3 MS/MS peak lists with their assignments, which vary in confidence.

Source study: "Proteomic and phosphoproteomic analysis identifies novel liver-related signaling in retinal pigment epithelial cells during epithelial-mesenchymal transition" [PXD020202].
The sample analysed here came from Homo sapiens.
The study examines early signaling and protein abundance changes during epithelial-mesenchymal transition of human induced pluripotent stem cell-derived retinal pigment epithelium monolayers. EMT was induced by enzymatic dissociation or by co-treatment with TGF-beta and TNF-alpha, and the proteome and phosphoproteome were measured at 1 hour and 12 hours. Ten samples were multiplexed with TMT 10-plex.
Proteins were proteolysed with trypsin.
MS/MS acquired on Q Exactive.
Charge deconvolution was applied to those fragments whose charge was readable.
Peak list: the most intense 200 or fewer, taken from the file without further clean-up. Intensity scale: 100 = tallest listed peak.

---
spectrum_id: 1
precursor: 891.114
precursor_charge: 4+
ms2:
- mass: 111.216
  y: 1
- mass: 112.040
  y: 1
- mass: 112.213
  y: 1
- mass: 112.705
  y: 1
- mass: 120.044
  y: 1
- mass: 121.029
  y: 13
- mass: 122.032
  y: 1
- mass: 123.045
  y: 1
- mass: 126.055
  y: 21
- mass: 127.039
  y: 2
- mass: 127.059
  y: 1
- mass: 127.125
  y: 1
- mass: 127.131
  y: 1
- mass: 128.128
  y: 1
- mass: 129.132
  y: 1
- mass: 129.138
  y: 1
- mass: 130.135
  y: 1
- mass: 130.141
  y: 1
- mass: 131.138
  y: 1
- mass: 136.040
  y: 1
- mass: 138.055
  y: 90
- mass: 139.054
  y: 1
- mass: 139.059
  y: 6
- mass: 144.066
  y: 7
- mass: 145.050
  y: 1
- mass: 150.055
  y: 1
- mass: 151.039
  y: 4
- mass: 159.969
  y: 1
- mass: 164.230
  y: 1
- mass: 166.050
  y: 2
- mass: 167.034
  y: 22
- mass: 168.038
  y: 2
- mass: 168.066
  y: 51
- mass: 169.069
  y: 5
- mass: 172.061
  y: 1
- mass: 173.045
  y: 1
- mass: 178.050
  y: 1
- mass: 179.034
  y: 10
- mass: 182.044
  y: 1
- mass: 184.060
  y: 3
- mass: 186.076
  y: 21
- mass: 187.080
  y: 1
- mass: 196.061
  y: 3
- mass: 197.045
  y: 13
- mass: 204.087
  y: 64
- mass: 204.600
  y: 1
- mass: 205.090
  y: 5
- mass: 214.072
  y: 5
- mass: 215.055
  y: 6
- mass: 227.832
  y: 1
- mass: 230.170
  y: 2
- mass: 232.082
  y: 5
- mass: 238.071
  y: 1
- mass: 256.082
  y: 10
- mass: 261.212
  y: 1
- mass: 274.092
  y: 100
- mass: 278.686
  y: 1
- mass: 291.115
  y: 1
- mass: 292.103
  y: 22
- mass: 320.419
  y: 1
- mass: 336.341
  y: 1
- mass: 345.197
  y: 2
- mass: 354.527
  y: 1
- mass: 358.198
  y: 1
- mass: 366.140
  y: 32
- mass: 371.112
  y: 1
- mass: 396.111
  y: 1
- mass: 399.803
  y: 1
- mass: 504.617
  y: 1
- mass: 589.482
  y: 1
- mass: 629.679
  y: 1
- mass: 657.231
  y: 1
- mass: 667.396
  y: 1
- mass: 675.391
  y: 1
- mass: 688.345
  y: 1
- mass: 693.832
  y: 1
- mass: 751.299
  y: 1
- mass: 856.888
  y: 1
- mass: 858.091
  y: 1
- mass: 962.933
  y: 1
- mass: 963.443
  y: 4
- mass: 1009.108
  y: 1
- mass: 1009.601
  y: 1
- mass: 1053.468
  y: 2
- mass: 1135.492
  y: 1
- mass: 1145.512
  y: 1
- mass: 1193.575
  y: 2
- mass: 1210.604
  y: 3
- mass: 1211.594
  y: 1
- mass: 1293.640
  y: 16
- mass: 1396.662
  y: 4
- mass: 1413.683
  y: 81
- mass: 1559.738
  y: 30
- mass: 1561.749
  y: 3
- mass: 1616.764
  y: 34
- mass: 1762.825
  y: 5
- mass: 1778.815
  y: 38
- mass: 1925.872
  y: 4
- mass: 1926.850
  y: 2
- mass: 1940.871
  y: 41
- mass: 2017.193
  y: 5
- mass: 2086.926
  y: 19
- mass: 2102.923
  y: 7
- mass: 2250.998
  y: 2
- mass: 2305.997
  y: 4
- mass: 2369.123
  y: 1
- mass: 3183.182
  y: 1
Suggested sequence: no peptide assigned

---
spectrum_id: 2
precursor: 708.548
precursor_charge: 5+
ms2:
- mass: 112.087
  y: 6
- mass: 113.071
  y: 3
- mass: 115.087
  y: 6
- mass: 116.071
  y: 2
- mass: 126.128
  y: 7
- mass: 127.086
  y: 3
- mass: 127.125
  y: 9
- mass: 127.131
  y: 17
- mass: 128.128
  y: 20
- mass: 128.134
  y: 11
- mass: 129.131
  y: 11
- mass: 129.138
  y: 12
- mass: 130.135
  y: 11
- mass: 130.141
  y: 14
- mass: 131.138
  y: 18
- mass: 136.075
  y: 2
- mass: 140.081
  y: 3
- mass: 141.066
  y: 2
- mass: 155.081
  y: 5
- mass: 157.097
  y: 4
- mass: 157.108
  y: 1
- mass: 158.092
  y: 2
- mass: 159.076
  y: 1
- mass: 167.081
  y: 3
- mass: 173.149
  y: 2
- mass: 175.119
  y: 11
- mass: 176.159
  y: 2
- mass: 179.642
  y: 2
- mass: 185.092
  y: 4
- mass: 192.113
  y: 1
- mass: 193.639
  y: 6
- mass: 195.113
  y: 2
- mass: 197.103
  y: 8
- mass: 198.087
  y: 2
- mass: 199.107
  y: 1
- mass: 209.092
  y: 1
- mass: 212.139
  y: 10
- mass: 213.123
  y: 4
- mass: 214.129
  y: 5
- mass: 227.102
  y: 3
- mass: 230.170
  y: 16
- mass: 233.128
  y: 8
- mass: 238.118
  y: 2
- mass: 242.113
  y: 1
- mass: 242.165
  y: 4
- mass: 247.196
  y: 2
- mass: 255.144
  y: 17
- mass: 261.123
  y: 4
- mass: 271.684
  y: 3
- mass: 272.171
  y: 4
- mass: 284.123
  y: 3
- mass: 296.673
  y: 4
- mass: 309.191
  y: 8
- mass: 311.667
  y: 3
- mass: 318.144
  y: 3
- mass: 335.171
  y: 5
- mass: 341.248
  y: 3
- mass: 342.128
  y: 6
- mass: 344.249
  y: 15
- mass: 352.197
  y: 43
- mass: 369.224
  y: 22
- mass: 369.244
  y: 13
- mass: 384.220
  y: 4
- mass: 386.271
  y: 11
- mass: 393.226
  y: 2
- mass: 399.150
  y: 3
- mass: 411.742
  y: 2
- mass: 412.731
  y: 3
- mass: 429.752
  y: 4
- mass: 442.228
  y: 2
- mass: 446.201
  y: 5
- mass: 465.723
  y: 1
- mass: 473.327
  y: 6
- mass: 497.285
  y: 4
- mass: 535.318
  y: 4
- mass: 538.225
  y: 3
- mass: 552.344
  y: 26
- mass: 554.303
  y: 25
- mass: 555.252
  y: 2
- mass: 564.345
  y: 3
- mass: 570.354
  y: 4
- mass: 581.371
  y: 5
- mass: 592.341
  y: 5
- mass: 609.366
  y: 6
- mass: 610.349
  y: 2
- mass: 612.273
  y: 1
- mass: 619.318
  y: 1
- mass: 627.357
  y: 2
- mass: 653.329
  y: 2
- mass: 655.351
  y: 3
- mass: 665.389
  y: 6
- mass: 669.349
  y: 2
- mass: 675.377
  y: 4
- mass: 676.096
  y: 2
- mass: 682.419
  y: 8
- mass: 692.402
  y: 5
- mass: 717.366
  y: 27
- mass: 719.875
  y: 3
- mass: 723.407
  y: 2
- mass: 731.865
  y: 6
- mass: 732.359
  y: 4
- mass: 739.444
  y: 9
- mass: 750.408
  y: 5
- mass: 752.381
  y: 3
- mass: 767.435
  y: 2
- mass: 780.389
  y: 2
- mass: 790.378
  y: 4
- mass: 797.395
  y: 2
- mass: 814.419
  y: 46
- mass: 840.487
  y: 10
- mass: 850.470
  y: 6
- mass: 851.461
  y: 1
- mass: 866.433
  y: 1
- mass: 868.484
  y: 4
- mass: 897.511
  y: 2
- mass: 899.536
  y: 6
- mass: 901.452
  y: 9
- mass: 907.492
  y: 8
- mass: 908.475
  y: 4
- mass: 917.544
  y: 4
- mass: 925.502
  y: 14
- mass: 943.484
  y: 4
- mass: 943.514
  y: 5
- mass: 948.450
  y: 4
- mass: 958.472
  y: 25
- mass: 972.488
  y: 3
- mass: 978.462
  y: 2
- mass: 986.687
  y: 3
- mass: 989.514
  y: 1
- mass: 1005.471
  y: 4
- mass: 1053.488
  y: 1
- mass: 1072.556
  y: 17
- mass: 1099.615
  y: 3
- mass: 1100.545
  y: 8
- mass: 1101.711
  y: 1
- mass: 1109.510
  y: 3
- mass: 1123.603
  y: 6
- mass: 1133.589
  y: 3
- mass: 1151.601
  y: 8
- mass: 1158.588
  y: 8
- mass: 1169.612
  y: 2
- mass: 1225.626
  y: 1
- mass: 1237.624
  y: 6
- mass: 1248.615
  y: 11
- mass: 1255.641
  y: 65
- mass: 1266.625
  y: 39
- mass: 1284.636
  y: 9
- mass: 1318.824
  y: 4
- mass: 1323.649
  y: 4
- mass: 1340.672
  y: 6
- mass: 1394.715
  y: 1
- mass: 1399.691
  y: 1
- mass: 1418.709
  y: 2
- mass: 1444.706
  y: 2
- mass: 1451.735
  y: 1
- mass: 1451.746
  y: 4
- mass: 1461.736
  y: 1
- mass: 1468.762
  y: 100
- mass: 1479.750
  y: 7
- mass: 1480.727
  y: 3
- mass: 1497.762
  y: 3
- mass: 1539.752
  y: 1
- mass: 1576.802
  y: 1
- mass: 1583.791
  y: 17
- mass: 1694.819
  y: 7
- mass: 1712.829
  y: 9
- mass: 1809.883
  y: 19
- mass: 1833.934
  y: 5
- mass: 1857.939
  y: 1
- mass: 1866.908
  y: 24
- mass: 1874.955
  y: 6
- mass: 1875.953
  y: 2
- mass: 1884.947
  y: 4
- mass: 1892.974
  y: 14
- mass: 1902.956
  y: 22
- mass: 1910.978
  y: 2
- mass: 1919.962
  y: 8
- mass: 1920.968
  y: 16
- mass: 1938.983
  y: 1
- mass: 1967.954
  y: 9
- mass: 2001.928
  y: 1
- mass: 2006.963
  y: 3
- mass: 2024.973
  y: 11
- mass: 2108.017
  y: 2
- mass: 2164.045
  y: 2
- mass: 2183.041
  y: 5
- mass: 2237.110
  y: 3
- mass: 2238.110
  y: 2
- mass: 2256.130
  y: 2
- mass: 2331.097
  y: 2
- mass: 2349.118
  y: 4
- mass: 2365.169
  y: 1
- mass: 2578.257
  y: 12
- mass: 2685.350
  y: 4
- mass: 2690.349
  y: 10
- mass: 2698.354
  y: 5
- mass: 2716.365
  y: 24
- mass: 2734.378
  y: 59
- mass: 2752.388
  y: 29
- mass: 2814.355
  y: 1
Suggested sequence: no peptide assigned

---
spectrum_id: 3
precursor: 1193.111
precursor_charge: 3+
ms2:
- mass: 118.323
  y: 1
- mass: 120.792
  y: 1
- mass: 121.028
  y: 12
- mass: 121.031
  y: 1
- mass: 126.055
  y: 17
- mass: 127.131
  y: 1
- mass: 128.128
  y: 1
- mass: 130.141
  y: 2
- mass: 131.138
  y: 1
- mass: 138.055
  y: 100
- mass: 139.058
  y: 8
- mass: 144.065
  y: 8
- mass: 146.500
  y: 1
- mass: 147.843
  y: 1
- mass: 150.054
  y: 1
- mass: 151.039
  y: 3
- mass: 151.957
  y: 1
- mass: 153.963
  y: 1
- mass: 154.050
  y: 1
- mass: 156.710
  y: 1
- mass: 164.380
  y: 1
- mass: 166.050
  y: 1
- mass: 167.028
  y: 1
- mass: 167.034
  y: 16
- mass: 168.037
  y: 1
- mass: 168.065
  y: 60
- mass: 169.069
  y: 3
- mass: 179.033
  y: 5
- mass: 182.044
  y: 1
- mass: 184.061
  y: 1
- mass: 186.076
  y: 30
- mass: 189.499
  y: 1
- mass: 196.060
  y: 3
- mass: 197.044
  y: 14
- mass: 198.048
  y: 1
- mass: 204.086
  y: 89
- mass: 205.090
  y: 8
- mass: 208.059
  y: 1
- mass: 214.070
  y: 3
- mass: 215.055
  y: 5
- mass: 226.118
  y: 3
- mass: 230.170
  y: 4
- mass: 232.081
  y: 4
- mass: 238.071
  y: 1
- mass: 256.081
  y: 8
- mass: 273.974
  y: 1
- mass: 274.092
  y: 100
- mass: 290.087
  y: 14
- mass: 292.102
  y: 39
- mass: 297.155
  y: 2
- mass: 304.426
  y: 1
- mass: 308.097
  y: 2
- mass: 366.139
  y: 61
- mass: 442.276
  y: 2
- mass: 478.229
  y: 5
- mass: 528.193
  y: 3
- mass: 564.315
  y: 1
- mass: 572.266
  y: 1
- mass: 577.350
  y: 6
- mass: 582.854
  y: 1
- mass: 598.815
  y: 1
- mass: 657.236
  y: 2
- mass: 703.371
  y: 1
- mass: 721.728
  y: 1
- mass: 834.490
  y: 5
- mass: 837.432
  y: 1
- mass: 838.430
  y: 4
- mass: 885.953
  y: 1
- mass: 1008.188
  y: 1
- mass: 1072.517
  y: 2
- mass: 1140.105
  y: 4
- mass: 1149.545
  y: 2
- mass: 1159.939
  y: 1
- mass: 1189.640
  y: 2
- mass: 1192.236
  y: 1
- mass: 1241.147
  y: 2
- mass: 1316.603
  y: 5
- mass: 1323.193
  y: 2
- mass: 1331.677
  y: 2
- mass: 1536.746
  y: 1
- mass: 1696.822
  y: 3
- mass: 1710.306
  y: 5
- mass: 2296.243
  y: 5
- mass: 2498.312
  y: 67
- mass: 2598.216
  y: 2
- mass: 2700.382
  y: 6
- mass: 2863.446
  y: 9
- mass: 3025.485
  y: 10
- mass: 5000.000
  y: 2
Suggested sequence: not identified